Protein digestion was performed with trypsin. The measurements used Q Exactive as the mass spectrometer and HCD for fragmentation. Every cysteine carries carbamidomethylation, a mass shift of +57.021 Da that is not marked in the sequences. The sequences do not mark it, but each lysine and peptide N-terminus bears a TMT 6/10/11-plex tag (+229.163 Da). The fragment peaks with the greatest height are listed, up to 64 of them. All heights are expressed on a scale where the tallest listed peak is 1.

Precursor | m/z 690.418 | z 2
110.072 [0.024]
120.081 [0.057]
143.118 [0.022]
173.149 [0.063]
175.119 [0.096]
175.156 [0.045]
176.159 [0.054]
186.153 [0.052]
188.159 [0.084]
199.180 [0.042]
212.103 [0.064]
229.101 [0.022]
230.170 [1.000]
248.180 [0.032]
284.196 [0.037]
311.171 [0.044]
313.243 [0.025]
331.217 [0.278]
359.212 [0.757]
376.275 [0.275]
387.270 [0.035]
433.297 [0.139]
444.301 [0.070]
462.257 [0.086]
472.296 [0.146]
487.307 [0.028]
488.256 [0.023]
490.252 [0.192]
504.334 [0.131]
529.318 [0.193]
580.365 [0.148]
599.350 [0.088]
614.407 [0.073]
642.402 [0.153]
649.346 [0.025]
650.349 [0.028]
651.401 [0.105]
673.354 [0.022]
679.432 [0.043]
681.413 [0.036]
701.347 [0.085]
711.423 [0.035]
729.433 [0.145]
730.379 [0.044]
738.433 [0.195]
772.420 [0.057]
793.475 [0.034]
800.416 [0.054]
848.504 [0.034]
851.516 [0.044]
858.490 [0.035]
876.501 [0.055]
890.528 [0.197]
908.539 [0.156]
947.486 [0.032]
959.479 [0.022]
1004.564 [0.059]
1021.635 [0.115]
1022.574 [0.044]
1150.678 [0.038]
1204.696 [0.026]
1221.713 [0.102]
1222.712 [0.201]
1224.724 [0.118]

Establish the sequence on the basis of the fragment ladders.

Precursor m/z = 690.418, charge = 2+, neutral mass = 1378.821 Da.

Reading from the C-terminal end, the y series starts at water plus a proton (19.018):
y1 376.275: +357.257 = K(+229.16)
y2 504.334: +128.059 = Q
y3 651.401: +147.067 = F
y4 738.433: +87.032 = S
y5 851.516: +113.083 = L/I
y6 908.539: +57.023 = G
What is left from the last y ion to MH+: 471.29 = perhaps E + L/I, after taking off the terminal +229.16 (order unknown)

For the b series, read from the N-terminus and start from a proton (1.007):
b1 359.212: +358.205 = E with the terminal +229.16
b2 472.296: +113.084 = L/I
b3 529.318: +57.022 = G
b4 642.402: +113.084 = L/I
b5 729.433: +87.031 = S
b6 876.501: +147.068 = F
b7 1004.564: +128.063 = Q
What remains between the final b ion and the whole peptide (MH+, less water)? 357.25 = K(+229.16)

Peptide: ELGLSFQK | calculated mass: 1378.823 Da. Telling L from I takes more than these masses.

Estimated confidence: 0.99
Ions assigned: 120.081 [immonium F], 230.170 [intact tag], 284.196 [LGL internal], 331.217 [a1], 359.212 [b1], 376.275 [y1], 444.301 [a2], 472.296 [b2], 487.307 [y2-NH3], 504.334 [y2], 529.318 [b3], 614.407 [a4], 642.402 [b4], 651.401 [y3], 681.413 [precursor-H2O^2], 711.423 [b5-H2O], 729.433 [b5], 738.433 [y4], 848.504 [a6], 851.516 [y5], 858.490 [b6-H2O], 876.501 [b6], 890.528 [y6-H2O], 908.539 [y6], 1004.564 [b7]
Likely co-fragmented peptide: EMPNVFGK/2 at m/z 690.39, with 433.297 [y2], 490.252 [b2], 580.365 [y3], 679.432 [y4], 701.347 [b4], 793.475 [y5], 800.416 [b5], 947.486 [b6]